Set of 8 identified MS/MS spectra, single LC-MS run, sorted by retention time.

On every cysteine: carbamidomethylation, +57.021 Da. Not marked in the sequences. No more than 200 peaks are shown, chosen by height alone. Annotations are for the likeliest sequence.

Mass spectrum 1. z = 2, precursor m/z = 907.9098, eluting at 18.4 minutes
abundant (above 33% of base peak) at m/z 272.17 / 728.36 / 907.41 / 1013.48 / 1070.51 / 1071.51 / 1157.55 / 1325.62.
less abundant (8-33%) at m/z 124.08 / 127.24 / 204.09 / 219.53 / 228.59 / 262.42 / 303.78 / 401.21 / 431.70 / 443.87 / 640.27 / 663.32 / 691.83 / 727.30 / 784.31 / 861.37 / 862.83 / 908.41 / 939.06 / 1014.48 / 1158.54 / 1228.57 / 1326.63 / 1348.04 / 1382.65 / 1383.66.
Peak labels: {"272.17": "y2+ +PR", "401.21": "y3+ +E", "728.36": "y6+ +PTE", "1013.48": "y9+ +PST", "1070.51": "y10+ +G", "1157.55": "y11+ +S", "1228.57": "y12+ +A", "1325.62": "y13+ +P", "663.32": "y13++", "1382.65": "y14+ +G", "691.83": "y14++", "640.27": "b9-H2O+", "727.30": "b10-H2O+", "784.31": "b11-H2O+", "1014.48": "y9+ isotope", "1071.51": "y10+ isotope", "1326.63": "y13+ isotope", "1383.66": "y14+ isotope"}
What it could be:
#1 GSSGGSGPASGPSTPTEEPR - 90%
Precursor mass error: -1.5 ppm | Bond coverage: 9 of 19 | From protein: Eukaryotic translation initiation factor 4 gamma 2 (LOC116289948, A0A6P8HAW6) | Location: 1103-1122 | Residues whose order the peaks leave open: G1-S6, P12-T14, P15-E17, P19-R20

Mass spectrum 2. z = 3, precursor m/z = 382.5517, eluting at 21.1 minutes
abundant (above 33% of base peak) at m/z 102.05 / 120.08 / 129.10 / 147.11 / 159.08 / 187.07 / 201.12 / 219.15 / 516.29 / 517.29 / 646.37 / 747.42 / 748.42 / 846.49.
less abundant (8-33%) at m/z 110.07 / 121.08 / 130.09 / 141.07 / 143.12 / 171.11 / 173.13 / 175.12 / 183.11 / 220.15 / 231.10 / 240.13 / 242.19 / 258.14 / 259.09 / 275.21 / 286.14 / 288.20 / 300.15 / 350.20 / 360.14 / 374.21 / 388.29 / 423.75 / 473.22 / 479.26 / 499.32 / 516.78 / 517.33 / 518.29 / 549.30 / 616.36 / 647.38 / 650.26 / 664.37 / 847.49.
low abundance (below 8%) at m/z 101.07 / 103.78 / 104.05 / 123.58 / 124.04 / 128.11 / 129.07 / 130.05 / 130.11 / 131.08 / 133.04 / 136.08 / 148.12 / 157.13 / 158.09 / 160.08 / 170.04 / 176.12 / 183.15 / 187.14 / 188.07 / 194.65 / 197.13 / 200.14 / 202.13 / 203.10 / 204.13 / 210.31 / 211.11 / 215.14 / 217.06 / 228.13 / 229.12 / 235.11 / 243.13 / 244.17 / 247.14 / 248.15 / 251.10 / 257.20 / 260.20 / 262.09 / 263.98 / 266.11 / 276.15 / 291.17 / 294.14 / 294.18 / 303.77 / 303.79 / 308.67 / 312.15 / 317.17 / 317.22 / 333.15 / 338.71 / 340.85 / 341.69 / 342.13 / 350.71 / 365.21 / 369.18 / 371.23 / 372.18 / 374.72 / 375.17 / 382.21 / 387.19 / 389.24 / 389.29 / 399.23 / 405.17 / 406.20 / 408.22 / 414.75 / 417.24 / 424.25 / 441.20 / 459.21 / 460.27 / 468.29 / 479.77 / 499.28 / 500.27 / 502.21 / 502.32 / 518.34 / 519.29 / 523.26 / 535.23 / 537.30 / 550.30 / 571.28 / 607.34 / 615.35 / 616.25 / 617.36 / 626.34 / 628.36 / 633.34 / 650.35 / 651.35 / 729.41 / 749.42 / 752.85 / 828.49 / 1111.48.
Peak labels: {"147.11": "y1+ +K", "275.21": "y2+ +K", "388.29": "y3+ +L", "194.65": "y3++", "517.33": "y4+ +E", "646.37": "y5+ +E", "747.42": "y6+ +T", "374.21": "y6++", "846.49": "y7+ +V", "423.75": "y7++", "516.78": "y9++ +GE", "171.11": "b2+ +LG", "300.15": "b3+ +E", "500.27": "b5+ +VT", "129.10": "y1-H2O+", "130.09": "y1-NH3+", "257.20": "y2-H2O+", "499.32": "y4-H2O+", "628.36": "y5-H2O+", "729.41": "y6-H2O+", "365.21": "y6-H2O++", "828.49": "y7-H2O+", "414.75": "y7-H2O++", "479.26": "y8-H2O++", "143.12": "a2+", "286.14": "int GEV", "342.13": "int TEE-H2O", "360.14": "int TEE", "371.23": "int ELK", "372.18": "int EEL", "387.19": "int GEVT", "459.21": "int EVTE", "473.22": "int TEEL", "102.05": "imm(E)", "130.11": "y1-H2O+ isotope", "148.12": "y1+ isotope", "374.72": "y6++ isotope", "389.29": "y3+ isotope", "424.25": "y7++ isotope", "479.77": "y8-H2O++ isotope", "518.34": "y4+ isotope", "647.38": "y5+ isotope", "748.42": "y6+ isotope", "749.42": "y6+ 2nd isotope", "847.49": "y7+ isotope"}
What it could be:
#1 LGEVTEELKK - 99%
Precursor mass error: -0.6 ppm | Bond coverage: 9 of 9 | From protein: Ribosome-binding protein 1-like (LOC116301044, A0A6P8IH09) | Location: 453-462 | Residues whose order the peaks leave open: none

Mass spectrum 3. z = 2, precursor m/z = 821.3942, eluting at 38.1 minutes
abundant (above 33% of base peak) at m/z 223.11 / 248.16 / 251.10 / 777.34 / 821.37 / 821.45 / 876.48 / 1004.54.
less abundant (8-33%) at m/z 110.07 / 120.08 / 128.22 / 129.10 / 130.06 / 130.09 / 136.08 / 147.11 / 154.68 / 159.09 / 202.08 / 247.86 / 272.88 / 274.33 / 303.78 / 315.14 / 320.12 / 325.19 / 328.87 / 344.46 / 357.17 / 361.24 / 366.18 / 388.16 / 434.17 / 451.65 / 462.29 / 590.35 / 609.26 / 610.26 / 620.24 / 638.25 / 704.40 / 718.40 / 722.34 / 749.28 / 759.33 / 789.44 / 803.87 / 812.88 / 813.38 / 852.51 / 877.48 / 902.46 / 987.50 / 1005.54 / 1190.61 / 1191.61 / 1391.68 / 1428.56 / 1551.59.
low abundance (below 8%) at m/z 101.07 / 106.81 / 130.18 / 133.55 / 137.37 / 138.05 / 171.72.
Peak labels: {"147.11": "y1+ +K", "248.16": "y2+ +T", "361.24": "y3+ +L", "462.29": "y4+ +T", "590.35": "y5+ +Q", "718.40": "y6+ +Q", "789.44": "y7+ +A", "876.48": "y8+ +S", "1004.54": "y9+ +Q", "1190.61": "y10+ +W", "1391.68": "y12+ +SN", "251.10": "b2+ +SY", "638.25": "b5+ +SNW", "129.10": "y1-H2O+", "130.09": "y1-NH3+", "987.50": "y9-NH3+", "320.12": "b3-H2O+", "434.17": "b4-H2O+", "620.24": "b5-H2O+", "749.28": "b6-NH3+", "223.11": "a2+", "610.26": "a5+", "812.88": "precursor-NH3++", "202.08": "int SN", "315.14": "int WQ", "388.16": "int SNW", "101.07": "imm(Q)", "136.08": "imm(Y)", "159.09": "imm(W)", "813.38": "precursor-NH3++ isotope", "877.48": "y8+ isotope", "1005.54": "y9+ isotope", "1191.61": "y10+ isotope"}
What it could be:
#1 SYSNWQSAQQTLTK - 99%
Precursor mass error: -3.4 ppm | Bond coverage: 11 of 13 | From protein: Sorting nexin-2 (LOC116297462, A0A6P8IA27) | Location: 387-400 | Residues whose order the peaks leave open: S1-Y2, S3-N4

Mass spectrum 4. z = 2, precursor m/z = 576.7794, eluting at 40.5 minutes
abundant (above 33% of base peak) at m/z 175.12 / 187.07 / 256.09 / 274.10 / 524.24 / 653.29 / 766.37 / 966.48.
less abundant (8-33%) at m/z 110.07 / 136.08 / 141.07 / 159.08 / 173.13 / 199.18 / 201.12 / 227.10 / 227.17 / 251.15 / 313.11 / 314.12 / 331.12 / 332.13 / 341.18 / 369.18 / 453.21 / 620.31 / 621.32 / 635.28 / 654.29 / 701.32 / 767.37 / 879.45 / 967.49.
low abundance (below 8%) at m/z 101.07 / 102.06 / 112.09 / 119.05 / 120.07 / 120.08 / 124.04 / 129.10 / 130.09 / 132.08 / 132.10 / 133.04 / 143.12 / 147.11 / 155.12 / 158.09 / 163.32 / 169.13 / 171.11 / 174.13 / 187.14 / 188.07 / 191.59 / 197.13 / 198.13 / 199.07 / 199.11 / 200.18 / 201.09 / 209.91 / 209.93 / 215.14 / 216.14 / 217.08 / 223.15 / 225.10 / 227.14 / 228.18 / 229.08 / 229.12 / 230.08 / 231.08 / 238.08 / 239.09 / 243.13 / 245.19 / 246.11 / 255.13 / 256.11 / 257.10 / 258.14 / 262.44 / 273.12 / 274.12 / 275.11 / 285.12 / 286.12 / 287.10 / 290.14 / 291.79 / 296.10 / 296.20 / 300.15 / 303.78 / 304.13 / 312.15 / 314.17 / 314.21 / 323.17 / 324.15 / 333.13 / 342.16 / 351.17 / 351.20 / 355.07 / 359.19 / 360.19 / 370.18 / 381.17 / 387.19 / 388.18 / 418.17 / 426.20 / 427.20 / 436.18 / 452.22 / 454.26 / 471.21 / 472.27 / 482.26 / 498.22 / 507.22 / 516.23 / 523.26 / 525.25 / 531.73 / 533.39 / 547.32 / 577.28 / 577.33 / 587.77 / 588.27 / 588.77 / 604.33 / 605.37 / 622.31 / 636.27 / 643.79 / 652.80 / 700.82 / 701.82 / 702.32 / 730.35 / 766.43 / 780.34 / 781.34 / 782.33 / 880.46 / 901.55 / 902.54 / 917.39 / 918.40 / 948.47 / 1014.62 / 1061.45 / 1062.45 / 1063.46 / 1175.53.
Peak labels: {"175.12": "y1+ +R", "290.14": "y2+ +D", "453.21": "y3+ +Y", "524.24": "y4+ +A", "653.29": "y5+ +E", "766.37": "y6+ +L", "879.45": "y7+ +L", "966.48": "y8+ +S", "187.07": "b2+ +GE", "274.10": "b3+ +S", "387.19": "b4+ +L", "158.09": "y1-NH3+", "273.12": "y2-NH3+", "436.18": "y3-NH3+", "507.22": "y4-NH3+", "635.28": "y5-H2O+", "948.47": "y8-H2O+", "256.09": "b3-H2O+", "369.18": "b4-H2O+", "482.26": "b5-H2O+", "159.08": "a2+", "246.11": "a3+", "359.19": "a4+", "173.13": "int SL-CO", "199.07": "int ES-H2O", "199.18": "int LL-CO", "201.09": "int EA", "201.12": "int SL", "215.14": "int LE-CO", "217.08": "int ES", "227.17": "int LL", "243.13": "int LE", "296.20": "int SLL-H2O", "314.17": "int LEA", "314.21": "int SLL", "102.06": "imm(E)", "112.09": "imm(R-NH3)", "136.08": "imm(Y)", "174.13": "int SL-CO isotope", "188.07": "b2+ isotope", "200.18": "int LL-CO isotope", "216.14": "int LE-CO isotope", "228.18": "int LL isotope", "257.10": "b3-H2O+ isotope", "275.11": "b3+ isotope", "360.19": "a4+ isotope", "370.18": "b4-H2O+ isotope", "525.25": "y4+ isotope", "654.29": "y5+ isotope", "767.37": "y6+ isotope", "880.46": "y7+ isotope", "967.49": "y8+ isotope"}
What it could be:
#1 GESLLEAYDR - 99%
Precursor mass error: -1.4 ppm | Bond coverage: 8 of 9 | From protein: dihydropyrimidinase (LOC116307765, A0A6P8JAU8) | Location: 107-116 | Residues whose order the peaks leave open: G1-E2

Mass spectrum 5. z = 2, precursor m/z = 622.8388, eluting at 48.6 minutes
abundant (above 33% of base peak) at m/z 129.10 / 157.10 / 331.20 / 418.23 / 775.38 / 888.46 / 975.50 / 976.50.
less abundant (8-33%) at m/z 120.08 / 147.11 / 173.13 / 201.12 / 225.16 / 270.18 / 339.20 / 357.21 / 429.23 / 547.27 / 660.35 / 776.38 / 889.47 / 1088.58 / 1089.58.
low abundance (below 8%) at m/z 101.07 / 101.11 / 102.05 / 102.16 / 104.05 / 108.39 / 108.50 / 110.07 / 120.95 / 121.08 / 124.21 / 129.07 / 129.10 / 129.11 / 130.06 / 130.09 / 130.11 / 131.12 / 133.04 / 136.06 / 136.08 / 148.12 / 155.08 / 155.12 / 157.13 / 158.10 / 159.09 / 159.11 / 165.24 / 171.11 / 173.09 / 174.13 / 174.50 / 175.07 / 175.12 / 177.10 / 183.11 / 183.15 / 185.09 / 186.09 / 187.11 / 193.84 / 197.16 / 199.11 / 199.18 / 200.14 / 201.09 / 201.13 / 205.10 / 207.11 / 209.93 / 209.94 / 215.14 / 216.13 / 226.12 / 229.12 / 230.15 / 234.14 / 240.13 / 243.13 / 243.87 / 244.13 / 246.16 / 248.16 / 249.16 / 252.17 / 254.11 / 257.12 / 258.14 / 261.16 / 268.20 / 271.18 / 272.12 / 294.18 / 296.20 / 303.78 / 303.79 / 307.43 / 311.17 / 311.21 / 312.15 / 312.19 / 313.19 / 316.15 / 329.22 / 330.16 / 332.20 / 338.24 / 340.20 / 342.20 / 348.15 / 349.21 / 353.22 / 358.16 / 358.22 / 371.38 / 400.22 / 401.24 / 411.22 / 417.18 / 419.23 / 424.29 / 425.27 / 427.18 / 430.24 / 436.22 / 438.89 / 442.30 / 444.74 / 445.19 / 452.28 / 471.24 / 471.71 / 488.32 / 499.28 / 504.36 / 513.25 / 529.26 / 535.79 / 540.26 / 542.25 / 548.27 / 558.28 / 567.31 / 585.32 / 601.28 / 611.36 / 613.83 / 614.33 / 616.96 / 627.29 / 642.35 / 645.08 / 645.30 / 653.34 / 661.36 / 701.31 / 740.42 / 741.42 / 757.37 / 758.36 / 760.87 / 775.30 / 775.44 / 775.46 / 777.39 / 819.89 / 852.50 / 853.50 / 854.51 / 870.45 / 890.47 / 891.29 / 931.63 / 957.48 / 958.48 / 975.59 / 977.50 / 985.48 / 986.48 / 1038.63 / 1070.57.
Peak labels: {"147.11": "y1+ +K", "234.14": "y2+ +S", "331.20": "y3+ +P", "418.23": "y4+ +S", "547.27": "y5+ +E", "660.35": "y6+ +I", "775.38": "y7+ +D", "888.46": "y8+ +I", "444.74": "y8++", "975.50": "y9+ +S", "1088.58": "y10+ +L", "157.10": "b2+ +GV", "270.18": "b3+ +L", "357.21": "b4+ +S", "585.32": "b6+ +ID", "130.09": "y1-NH3+", "216.13": "y2-H2O+", "313.19": "y3-H2O+", "400.22": "y4-H2O+", "529.26": "y5-H2O+", "642.35": "y6-H2O+", "757.37": "y7-H2O+", "870.45": "y8-H2O+", "436.22": "y8-NH3++", "957.48": "y9-H2O+", "1070.57": "y10-H2O+", "535.79": "y10-H2O++", "252.17": "b3-H2O+", "339.20": "b4-H2O+", "452.28": "b5-H2O+", "567.31": "b6-H2O+", "129.10": "a2+", "329.22": "a4+", "613.83": "precursor-H2O++", "173.13": "int LS-CO", "183.11": "int LS-H2O", "185.09": "int SP", "201.12": "int LS", "215.14": "int IE-CO", "229.12": "int ID", "243.13": "int IE", "254.11": "int SPS-H2O", "272.12": "int SPS", "312.15": "int IES-H2O", "316.15": "int SID", "330.16": "int IES", "342.20": "int IDI", "358.16": "int DIE", "429.23": "int LSID", "445.19": "int DIES", "471.24": "int IDIE", "101.11": "imm(K)", "102.05": "imm(E)", "148.12": "y1+ isotope", "158.10": "b2+ isotope", "174.13": "int LS-CO isotope", "271.18": "b3+ isotope", "332.20": "y3+ isotope", "340.20": "b4-H2O+ isotope", "358.22": "b4+ isotope", "419.23": "y4+ isotope", "430.24": "int LSID isotope", "548.27": "y5+ isotope", "614.33": "precursor-H2O++ isotope", "661.36": "y6+ isotope", "776.38": "y7+ isotope", "777.39": "y7+ 2nd isotope", "889.47": "y8+ isotope", "890.47": "y8+ 2nd isotope", "958.48": "y9-H2O+ isotope", "976.50": "y9+ isotope", "977.50": "y9+ 2nd isotope", "1089.58": "y10+ isotope"}
What it could be:
#1 GVLSIDIESPSK - 99%
Precursor mass error: -2.4 ppm | Bond coverage: 10 of 11 | From protein: PC3-like endoprotease variant B (LOC116304938, A0A6P8ITN1) | Location: 534-545 | Residues whose order the peaks leave open: G1-V2

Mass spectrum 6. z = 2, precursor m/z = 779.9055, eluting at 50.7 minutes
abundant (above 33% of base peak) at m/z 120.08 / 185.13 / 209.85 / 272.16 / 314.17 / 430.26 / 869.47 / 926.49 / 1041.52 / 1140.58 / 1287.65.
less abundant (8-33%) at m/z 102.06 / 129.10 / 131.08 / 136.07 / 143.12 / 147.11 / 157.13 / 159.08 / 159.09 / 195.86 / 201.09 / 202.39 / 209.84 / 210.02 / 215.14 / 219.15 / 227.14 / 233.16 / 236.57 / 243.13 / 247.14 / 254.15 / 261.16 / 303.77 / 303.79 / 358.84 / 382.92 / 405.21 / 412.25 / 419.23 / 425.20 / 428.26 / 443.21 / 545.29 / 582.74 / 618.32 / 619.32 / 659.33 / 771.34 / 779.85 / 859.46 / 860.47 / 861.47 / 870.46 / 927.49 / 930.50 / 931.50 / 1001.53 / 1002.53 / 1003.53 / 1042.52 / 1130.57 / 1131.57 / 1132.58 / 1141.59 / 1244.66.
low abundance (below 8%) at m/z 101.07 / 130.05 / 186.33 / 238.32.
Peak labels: {"147.11": "y1+ +K", "430.26": "y4+ +PSV", "545.29": "y5+ +D", "659.33": "y6+ +N", "869.47": "y8+ +PI", "926.49": "y9+ +G", "1041.52": "y10+ +D", "1140.58": "y11+ +V", "1287.65": "y12+ +F", "159.08": "b2+ +SA", "272.16": "b3+ +I", "419.23": "b4+ +F", "129.10": "y1-H2O+", "412.25": "y4-H2O+", "254.15": "b3-H2O+", "131.08": "a2+", "219.15": "int FV-CO", "233.16": "int IF-CO", "247.14": "int FV", "261.16": "int IF", "120.08": "imm(F)", "927.49": "y9+ isotope", "1042.52": "y10+ isotope", "1141.59": "y11+ isotope"}
What it could be:
#1 SAIFVDGPINDPSVK - 99%
Precursor mass error: -4.8 ppm | Bond coverage: 10 of 14 | From protein: Uncharacterized protein LOC116294401 (LOC116294401, A0A6P8HQP0) | Location: 168-182 | Residues whose order the peaks leave open: S1-A2, P8-I9, P12-V14
Probable second peptide in the scan: IAELEAALQSAQNAK, charge 2, m/z 778.92; its peaks: b2+ 185.13, b3+ 314.17, y6+ 618.32, y8+ 859.46, y9+ 930.50, y10+ 1001.53

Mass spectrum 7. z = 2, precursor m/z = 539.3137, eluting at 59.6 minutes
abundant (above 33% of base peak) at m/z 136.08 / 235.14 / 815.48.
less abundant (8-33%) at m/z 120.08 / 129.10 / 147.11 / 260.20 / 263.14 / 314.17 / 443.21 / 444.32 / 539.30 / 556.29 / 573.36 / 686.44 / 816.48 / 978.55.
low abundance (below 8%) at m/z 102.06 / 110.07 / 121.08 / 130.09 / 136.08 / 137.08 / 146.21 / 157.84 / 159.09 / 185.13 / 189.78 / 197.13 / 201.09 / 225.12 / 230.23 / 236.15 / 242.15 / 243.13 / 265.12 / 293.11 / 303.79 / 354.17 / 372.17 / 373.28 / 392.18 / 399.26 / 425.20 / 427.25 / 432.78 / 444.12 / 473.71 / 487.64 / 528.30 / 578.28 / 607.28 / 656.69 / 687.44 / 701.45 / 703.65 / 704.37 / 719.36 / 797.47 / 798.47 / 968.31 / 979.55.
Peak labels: {"147.11": "y1+ +K", "260.20": "y2+ +L", "373.28": "y3+ +L", "444.32": "y4+ +A", "573.36": "y5+ +E", "686.44": "y6+ +L", "815.48": "y7+ +E", "978.55": "y8+ +Y", "263.14": "b2+ +VY", "392.18": "b3+ +E", "129.10": "y1-H2O+", "130.09": "y1-NH3+", "797.47": "y7-H2O+", "235.14": "a2+", "185.13": "int AL", "201.09": "int EA", "225.12": "int EL-H2O", "243.13": "int EL", "265.12": "int YE-CO", "293.11": "int YE", "314.17": "int LEA", "354.17": "int ELE-H2O", "372.17": "int ELE", "427.25": "int LEAL", "443.21": "int ELEA", "102.06": "imm(E)", "136.08": "imm(Y)", "137.08": "imm(Y) isotope", "236.15": "a2+ isotope", "687.44": "y6+ isotope", "798.47": "y7-H2O+ isotope", "816.48": "y7+ isotope", "979.55": "y8+ isotope"}
What it could be:
#1 VYELEALLK - 99%
Precursor mass error: +1.0 ppm | Bond coverage: 8 of 8 | From protein: Major antigen-like (LOC116302483, A0A6P8IMP2) | Location: 1232-1240 | Residues whose order the peaks leave open: none

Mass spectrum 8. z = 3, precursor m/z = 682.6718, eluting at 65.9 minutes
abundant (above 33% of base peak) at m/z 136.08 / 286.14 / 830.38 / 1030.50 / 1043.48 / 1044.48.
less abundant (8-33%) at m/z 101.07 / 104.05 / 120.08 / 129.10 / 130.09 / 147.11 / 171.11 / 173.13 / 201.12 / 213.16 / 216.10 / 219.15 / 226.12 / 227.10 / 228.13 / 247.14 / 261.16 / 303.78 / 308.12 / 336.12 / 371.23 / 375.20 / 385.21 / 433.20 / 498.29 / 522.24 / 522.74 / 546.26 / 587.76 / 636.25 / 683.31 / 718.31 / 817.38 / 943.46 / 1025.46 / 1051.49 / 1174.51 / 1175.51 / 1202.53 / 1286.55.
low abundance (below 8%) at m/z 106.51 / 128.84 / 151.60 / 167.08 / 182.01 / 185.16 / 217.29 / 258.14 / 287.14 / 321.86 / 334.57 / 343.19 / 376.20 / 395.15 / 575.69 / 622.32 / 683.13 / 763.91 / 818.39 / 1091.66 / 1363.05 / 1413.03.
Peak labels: {"147.11": "y1+ +K", "546.26": "y4+ +HFD", "718.31": "y6+ +GD", "817.38": "y7+ +V", "1043.48": "y9+ +PE", "522.24": "y9++", "1174.51": "y10+ +M", "587.76": "y10++", "171.11": "b2+ +LG", "286.14": "b3+ +D", "498.29": "b5+ +IV", "129.10": "y1-H2O+", "130.09": "y1-NH3+", "1025.46": "y9-H2O+", "258.14": "a3+", "375.20": "int FVQ", "385.21": "int GDIV", "101.07": "imm(Q)", "104.05": "imm(M)", "120.08": "imm(F)", "287.14": "b3+ isotope", "376.20": "int FVQ isotope", "522.74": "y9++ isotope", "1044.48": "y9+ isotope", "1175.51": "y10+ isotope"}
What it could be:
#1 LGDIVFVQMPEVGDHFDK - 99%
Precursor mass error: +0.4 ppm | Bond coverage: 9 of 17 | From protein: Glycine cleavage system H protein (LOC116300604, A0A6P8IEL1) | Location: 73-90 | Residues whose order the peaks leave open: L1-G2, I4-V5, F6-Q8, P10-E11, G13-D14, H15-D17

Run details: The biological source of the sample is Actinia fragacea. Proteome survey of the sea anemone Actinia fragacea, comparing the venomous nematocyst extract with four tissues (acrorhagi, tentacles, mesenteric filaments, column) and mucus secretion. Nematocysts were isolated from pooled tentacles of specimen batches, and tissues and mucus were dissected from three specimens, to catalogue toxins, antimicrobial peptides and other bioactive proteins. Sample details: extract: SDT buffer protein extract, trypsin digest. Digestion was done with trypsin. These are HCD spectra acquired on Q Exactive HF.